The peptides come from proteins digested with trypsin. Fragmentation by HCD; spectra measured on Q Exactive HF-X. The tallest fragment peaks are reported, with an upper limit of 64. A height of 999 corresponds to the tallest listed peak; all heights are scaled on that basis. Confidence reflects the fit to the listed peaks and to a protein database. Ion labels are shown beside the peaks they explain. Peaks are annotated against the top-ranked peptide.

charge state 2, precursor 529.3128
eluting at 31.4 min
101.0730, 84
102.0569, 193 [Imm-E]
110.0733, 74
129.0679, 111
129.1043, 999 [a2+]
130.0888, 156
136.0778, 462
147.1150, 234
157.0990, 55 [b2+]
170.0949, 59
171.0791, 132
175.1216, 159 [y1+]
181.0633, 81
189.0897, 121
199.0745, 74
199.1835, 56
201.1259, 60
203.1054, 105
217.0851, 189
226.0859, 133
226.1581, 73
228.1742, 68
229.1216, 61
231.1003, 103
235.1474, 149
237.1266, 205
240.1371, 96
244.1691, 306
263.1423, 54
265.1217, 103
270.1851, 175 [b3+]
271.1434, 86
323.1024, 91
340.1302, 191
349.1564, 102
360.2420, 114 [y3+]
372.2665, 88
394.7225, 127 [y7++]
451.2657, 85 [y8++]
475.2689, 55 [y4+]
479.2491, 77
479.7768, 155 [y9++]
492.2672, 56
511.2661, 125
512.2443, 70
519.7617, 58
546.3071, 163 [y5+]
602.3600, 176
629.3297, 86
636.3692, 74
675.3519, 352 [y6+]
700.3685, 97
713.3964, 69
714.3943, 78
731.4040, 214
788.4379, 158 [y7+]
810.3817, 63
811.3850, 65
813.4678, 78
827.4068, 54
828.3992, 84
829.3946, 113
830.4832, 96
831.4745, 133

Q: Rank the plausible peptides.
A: VGLIEADKGR
How sure: firm, 99%

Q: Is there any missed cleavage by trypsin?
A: 1 left uncut: after K8.

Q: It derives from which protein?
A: UPF0358 protein BTBSAS_30079 (ylaN, A0A1D2LHW6, Brochothrix thermosphacta), residues 62 to 71.